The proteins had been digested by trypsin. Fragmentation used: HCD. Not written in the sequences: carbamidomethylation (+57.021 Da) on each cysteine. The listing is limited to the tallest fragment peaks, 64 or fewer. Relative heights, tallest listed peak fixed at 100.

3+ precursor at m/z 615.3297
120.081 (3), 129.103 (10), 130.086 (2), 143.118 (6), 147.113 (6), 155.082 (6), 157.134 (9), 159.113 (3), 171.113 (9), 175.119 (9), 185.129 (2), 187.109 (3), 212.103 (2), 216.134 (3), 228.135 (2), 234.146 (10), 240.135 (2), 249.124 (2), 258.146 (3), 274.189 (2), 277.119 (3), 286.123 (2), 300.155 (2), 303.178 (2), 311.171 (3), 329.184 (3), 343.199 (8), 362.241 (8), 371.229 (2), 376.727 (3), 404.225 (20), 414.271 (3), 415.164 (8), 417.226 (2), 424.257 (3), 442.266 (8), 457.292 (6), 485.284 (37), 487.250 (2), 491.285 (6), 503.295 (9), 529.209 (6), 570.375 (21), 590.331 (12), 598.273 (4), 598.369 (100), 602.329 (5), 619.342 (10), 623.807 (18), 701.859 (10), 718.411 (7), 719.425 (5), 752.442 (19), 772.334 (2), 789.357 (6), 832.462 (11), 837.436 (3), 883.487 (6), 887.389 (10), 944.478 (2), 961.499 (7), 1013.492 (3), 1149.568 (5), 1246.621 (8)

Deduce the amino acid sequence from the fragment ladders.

The precursor, m/z 615.3297 with charge state 3+, has neutral mass 1842.967 Da.

y series | from C-terminus | start H2O + H+ (19.018):
y1 147.113: +128.095 = K
y2 234.146: +87.033 = S
y3 362.241: +128.095 = K
y4 491.285: +129.044 = E
y5 619.342: +128.057 = Q
y6 718.411: +99.069 = V
y7 832.462: +114.051 = N
y8 961.499: +129.037 = E
y10 1149.568: +188.069 = a gap consistent with G + M, or S + T
y11 1246.621: +97.053 = P
Remaining mass between the last y ion and MH+: 597.35 = a gap, left open

In the b series, reading runs from the N-terminus and begins at a proton (1.007):
b 485.284: +484.277 = a gap, left open
b 598.369: +113.085 = L/I
b 752.442: +154.073 = a gap consistent with G + P
b 883.487: +131.045 = M

Between the cleavages of b 752.442 and y 1149.568, by the precursor mass: 57.03 = G

Putting the steps together: [484.277 Da]LPGMENVQEKSK. This is not a full sequence. Read L as L or I.

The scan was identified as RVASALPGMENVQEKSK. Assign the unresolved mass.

The gap of 484.277 is RVASA, calculated 484.276.
The peptide's calculated mass is 1842.962 Da.

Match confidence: 99%
Annotated peaks: 120.08 is b2-NH3++, 129.10 is y1-H2O, 130.09 is y1-NH3, 143.12 is int(VA-CO), 147.11 is y1, 155.08 is int(PG), 157.13 is int(AL-CO), 171.11 is int(VA), 185.13 is int(AL), 216.13 is y2-H2O, 228.14 is int(VQ), 234.15 is y2, 240.14 is int(EK-H2O), 258.15 is int(EK), 286.12 is int(PGM), 329.18 is int(VASA), 343.20 is int(ASAL), 362.24 is y3, 376.73 is b8++, 415.16 is int(PGME), 457.29 is a5, 485.28 is b5, 491.29 is y4, 529.21 is int(PGMEN), 570.38 is a6, 598.37 is b6, 619.34 is y5, 623.81 is y11++, 718.41 is y6, 752.44 is b8, 832.46 is y7, 883.49 is b9, 944.48 is y8-NH3, 961.50 is y8, 1149.57 is y10, 1246.62 is y11